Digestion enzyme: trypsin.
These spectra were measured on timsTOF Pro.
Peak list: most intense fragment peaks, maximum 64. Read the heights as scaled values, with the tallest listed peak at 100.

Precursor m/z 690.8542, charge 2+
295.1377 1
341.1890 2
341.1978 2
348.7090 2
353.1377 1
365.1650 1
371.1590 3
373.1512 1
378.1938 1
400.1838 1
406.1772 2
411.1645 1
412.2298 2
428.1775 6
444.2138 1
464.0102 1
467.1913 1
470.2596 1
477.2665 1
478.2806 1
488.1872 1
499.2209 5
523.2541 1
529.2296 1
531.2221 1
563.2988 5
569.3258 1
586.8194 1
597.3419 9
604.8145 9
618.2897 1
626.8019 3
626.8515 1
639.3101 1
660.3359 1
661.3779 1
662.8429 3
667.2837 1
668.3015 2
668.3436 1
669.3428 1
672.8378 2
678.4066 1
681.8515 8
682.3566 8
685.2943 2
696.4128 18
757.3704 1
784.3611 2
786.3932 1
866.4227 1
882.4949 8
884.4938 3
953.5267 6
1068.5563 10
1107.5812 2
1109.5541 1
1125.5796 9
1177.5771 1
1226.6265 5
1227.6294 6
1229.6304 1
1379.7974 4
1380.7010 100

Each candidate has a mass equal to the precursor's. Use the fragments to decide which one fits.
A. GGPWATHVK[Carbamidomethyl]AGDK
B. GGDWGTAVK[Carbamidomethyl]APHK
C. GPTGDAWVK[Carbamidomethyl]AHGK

C fits best. How many b and y ions does each candidate match? 0 for A, 0 for B and 17 for C.

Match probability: 90%
Labelled peaks:
295.14: b4-H2O
341.19: y3
348.71: y6++
373.15: internal-DAW
400.18: a5
412.23: y4
428.18: b5
477.27: y8++
499.22: b6
563.30: y10++
597.34: y5
604.81: y11-H2O++
667.28: b7-H2O
681.85: prec-H2O++
682.36: prec-H2O++ 13C
685.29: b7
696.41: y6
784.36: b8
882.49: y7
953.53: y8
1068.56: y9
1107.58: y10-H2O
1125.58: y10
1177.58: b11
1226.63: y11
1227.63: y11 13C
1380.70: prec